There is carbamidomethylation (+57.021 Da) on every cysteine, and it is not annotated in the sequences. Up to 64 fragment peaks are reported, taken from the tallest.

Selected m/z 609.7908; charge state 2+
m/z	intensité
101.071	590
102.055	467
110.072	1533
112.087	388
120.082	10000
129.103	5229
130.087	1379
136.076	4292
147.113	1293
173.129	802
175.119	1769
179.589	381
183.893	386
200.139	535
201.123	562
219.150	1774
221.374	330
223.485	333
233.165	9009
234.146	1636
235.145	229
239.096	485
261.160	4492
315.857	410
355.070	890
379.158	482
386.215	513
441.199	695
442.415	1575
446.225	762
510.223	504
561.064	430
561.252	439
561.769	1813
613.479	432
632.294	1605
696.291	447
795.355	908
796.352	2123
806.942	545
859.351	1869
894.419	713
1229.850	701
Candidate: IFVYADM[Oxidation]ESK (high, 99%)
PTMs: oxidation on M7 | Molecular formula: C55H83N11O18S | Monoisotopic mass: 1217.5638 Da | Intensity explained: 66% | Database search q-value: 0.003 | Precursor neutral mass: 1217.567 Da | Order taken from the database: I1-F2, A5-D6, M7-E8
Marked peaks:
120.08: imm F
233.17: a2+
129.10: y1-H2O+
261.16: b2+
136.08: imm Y
859.35: y7+
234.15: y2+
130.09: y1-NH3+
147.11: y1+
795.36: y7-CH4SO+
446.23: y4-CH4SO+
894.42: y8-CH4SO+
510.22: y4+
102.06: imm E
696.29: y6+
561.25: y5-CH4SO+

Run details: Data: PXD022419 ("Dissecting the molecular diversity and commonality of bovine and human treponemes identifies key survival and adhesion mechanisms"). Sample details: material: cell pellet. The proteins had been digested by trypsin. Spectrometer: Q Exactive.